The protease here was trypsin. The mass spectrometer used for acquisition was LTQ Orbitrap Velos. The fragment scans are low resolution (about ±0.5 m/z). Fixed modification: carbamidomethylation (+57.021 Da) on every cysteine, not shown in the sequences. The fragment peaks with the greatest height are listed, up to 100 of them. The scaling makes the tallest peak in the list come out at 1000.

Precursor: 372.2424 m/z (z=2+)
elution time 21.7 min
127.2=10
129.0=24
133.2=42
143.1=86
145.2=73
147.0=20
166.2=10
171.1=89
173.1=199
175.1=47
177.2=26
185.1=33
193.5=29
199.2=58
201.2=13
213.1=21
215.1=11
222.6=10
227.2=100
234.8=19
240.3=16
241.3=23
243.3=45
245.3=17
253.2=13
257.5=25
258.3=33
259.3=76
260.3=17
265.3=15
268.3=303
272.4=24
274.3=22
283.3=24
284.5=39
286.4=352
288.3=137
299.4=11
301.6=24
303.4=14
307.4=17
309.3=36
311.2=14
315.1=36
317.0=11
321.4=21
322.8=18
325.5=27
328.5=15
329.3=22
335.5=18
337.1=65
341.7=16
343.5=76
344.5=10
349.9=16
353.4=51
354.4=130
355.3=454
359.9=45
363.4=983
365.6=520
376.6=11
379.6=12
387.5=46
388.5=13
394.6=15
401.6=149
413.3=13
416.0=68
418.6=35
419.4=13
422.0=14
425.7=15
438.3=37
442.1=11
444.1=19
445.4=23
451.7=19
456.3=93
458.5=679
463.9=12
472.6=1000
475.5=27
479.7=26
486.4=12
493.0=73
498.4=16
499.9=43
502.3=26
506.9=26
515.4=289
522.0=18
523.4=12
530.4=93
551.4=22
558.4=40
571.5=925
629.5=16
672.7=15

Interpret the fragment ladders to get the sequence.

Given a precursor m/z of 372.2424 and a charge of 2+, the neutral mass equals 742.470 Da.

y series (read from the C-terminus; start 19.018, water plus a proton):
y1 175.1: +156.1 = R
y2 288.3: +113.2 = L/I
y3 401.6: +113.3 = L/I
y4 472.6: +71.0 = A
y5 571.5: +98.9 = V
Subtracting the last y ion from MH+: 172.0 = maybe A + T, or D + G; order not shown

b series | from N-terminus | start H+ (1.007):
b2 173.1: +172.1 = maybe A + T, or D + G; order not shown
b3 272.4: +99.3 = V
b4 343.5: +71.1 = A
b5 456.3: +112.8 = L/I
Last b -> MH+ - H2O (whole peptide): 269.2 = maybe L/I + R; order not shown

So far the sequence reads {172.1}VALLR, with masses in place of the unread parts. Each L may be isoleucine.

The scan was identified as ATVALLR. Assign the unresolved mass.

- AT: calculated 172.085, observed 172.1
The whole peptide comes to 742.470 Da, against 742.470 measured.

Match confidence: 98%
Assignments:
  145.2 a(2)
  173.1 b(2)
  175.1 y(1)
  272.4 b(3)
  286.4 y(5)²⁺
  288.3 y(2)
  343.5 b(4)
  363.4 p-H2O²⁺
  401.6 y(3)
  456.3 b(5)
  472.6 y(4)
  551.4 b(6)-H2O
  571.5 y(5)